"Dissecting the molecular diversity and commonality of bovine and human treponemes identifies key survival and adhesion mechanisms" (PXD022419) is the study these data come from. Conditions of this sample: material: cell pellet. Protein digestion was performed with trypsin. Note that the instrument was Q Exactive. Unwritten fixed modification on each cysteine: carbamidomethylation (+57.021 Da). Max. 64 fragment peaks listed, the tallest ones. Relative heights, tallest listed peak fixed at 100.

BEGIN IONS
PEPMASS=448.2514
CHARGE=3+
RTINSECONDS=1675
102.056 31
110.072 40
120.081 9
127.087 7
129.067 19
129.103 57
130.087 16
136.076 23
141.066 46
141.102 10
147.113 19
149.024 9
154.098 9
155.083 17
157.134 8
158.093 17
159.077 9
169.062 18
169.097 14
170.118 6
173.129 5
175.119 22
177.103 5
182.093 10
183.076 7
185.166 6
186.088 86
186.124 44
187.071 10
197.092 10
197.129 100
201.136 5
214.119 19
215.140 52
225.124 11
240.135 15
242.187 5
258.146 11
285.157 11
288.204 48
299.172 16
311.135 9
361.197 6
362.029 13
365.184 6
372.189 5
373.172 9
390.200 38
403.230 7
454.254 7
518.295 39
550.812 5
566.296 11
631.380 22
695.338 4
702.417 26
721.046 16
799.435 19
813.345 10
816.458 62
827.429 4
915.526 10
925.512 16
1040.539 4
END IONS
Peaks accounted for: {"y7": 816.458, "y1-H2O": 129.103, "a2": 215.140, "y4": 518.295, "y3": 390.200, "a1": 102.056, "y6": 702.417, "y5": 631.380, "y1": 147.113, "y7-NH3": 799.435, "internal LAN": 299.172, "y1-NH3": 130.087, "b2-H2O": 225.124, "y2-H2O": 258.146, "internal ANV": 285.157, "y8": 915.526, "y3-NH3": 373.172, "y3-H2O": 372.189, "y10^2+": 550.812, "b7-NH3": 695.338}
Call: ELANVNAIKNEK
Certainty: 0.99
Competing matches: none in contention
Formula: C57H99N17O20
Calculated mass: 1341.7252 Da
Error: +5.3 ppm
Intensity explained: 38%
Measured neutral mass: 1341.732 Da
Order not fixed by the main ion series: E1-L2, A3-N4, N10-E11